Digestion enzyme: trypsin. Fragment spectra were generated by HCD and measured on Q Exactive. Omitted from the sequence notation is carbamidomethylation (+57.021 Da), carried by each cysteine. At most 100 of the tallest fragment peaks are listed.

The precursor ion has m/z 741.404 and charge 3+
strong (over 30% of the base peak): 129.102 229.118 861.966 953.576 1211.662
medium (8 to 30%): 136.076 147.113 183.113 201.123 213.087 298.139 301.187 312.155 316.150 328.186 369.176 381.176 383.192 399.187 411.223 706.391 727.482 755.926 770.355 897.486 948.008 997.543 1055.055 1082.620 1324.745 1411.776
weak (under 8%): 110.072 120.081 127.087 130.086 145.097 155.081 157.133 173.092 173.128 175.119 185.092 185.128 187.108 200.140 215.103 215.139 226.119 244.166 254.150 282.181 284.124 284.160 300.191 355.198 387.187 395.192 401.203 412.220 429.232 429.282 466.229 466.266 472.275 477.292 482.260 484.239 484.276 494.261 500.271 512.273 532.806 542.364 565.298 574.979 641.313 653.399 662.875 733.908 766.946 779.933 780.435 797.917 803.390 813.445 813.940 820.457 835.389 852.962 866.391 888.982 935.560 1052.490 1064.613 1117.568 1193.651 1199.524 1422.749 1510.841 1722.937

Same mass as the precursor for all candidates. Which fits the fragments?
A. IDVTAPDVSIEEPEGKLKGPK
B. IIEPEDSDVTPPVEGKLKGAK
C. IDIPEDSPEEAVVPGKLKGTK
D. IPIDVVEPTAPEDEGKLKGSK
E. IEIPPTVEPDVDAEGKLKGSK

A fits best.

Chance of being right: 99%
Peak identities: 127.09 is GP-CO internal; 129.10 is y1-H2O; 130.09 is y1-NH3; 145.10 is TA-CO internal; 147.11 is y1; 155.08 is GP internal; 173.09 is TA internal; 185.09 is PD-CO internal; 187.11 is VS internal; 201.12 is a2; 213.09 is PD internal; 215.10 is DV internal; 229.12 is b2; 244.17 is y2; 284.12 is APD internal; 284.16 is y3-NH3; 298.14 is DVT-H2O internal; 300.19 is a3; 301.19 is y3; 312.16 is PDV internal; 316.15 is DVT internal; 328.19 is b3; 383.19 is APDV internal; 387.19 is DVTA internal; 399.19 is PDVS internal; 411.22 is b4-H2O; 412.22 is PEGK internal; 429.23 is b4; 429.28 is y4; 472.28 is a5; 477.29 is y9++; 482.26 is b5-H2O; 500.27 is b5; 512.27 is PDVSI internal; 532.81 is y10-H2O++; 542.36 is y5; 641.31 is PDVSIE internal; 653.40 is PEGKLK internal; 662.88 is y12++; 706.39 is y13++; 727.48 is y7; 755.93 is y14++; 813.45 is y15++; 813.94 is y15++ isotope; 852.96 is y16-H2O++; 861.97 is y16++; 897.49 is y17++; 935.56 is y9-H2O; 948.01 is y18++; 953.58 is y9; 997.54 is y19++; 1055.06 is y20++; 1064.61 is y10-H2O; 1082.62 is y10; 1193.65 is y11-H2O; 1211.66 is y11; 1324.75 is y12; 1411.78 is y13; 1510.84 is y14; 1722.94 is y16